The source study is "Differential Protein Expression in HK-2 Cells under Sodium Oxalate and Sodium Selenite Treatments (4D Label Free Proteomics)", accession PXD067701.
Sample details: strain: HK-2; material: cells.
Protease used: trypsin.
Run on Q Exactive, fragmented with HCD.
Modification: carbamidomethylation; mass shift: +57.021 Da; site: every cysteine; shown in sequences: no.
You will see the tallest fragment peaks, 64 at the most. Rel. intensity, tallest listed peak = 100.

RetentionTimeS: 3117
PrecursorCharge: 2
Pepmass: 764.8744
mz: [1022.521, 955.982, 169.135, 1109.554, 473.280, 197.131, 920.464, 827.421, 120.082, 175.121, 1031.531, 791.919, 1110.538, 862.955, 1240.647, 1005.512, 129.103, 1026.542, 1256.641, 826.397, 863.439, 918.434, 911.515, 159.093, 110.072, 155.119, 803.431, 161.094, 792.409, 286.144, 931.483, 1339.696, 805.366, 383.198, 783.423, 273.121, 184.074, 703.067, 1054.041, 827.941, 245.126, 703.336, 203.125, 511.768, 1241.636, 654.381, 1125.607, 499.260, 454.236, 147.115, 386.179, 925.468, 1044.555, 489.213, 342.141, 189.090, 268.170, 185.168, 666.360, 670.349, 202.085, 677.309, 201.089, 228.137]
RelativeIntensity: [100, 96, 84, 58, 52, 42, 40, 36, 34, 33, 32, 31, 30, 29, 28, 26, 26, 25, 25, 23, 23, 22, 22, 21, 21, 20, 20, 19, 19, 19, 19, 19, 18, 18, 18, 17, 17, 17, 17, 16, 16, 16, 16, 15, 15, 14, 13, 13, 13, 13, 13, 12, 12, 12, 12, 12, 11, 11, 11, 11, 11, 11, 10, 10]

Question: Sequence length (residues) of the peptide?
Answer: The peptide is 14 residues long.

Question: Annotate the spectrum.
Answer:
120.082 imm. F
175.121 y1
184.074 b3-18
202.085 b3
245.126 a4
273.121 b4
454.236 y7-18^2+
489.213 b6-18
511.768 y8^2+
666.360 y5
826.397 y6
925.468 y7
1022.521 y8
1109.554 y9

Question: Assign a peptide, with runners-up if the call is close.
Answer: GSGAFSPVCTYLNR
How sure: 99%
Lower-ranked matches: none

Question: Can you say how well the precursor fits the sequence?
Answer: Calculated m/z 764.8643 implies an error of +13.2 ppm.

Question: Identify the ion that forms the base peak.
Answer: The peak at m/z 1022.521 is y8: the last 8 residues (PVCTYLNR), charge 1+.